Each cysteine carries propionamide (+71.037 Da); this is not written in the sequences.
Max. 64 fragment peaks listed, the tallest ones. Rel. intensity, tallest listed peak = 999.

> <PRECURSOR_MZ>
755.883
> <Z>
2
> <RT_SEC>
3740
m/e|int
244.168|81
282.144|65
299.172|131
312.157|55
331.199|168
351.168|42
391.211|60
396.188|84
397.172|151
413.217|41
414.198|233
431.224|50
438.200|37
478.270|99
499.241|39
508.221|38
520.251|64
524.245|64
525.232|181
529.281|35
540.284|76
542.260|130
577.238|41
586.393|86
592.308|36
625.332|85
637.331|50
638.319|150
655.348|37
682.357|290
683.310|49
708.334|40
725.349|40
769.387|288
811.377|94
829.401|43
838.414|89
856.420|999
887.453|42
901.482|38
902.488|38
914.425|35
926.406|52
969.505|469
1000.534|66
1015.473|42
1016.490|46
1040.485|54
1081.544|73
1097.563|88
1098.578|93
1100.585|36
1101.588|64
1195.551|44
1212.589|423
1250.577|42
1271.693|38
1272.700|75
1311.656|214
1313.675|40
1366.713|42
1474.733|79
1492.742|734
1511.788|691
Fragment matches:
- 244.17: y2
- 331.20: y3
- 478.27: y4
- 625.33: y5
- 682.36: y6
- 769.39: y7
- 856.42: y8
- 969.51: y9
- 1097.56: y10
- 1212.59: y11
- 1311.66: y12
- 299.17: b3
- 414.20: b4
- 542.26: b5
- 655.35: b6
- 829.40: b8
- 838.41: y8-H2O
- 540.28: y10-H2O++
- 1195.55: y11-NH3
- 282.14: b3-NH3
- 396.19: b4-H2O
- 397.17: b4-NH3
- 524.25: b5-H2O
- 525.23: b5-NH3
- 637.33: b6-H2O
- 638.32: b6-NH3
- 725.35: b7-NH3
- 1015.47: b10-H2O
- 1250.58: b12-NH3
Top hit: QAVDQISSGFFSPK
Reliability: almost certain, 99%
Modified residues: none
Theoretical neutral mass: 1509.7464 Da
Explained intensity: 61%
Protein match: Glycogen phosphorylase, brain form (PYGB, P11216)
Location: 741-754
Neutral mass: 1509.751 Da
Order not fixed by the main ion series: Q1-A2, P13-K14

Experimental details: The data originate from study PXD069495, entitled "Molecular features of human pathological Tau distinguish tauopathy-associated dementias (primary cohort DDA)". The sample originates from Homo sapiens. Conditions of this sample: material: cerebral cortex; clinical group: Alzheimer disease; extract: sarkosyl-insoluble fraction. The proteins had been digested by trypsin. MS used: timsTOF Pro.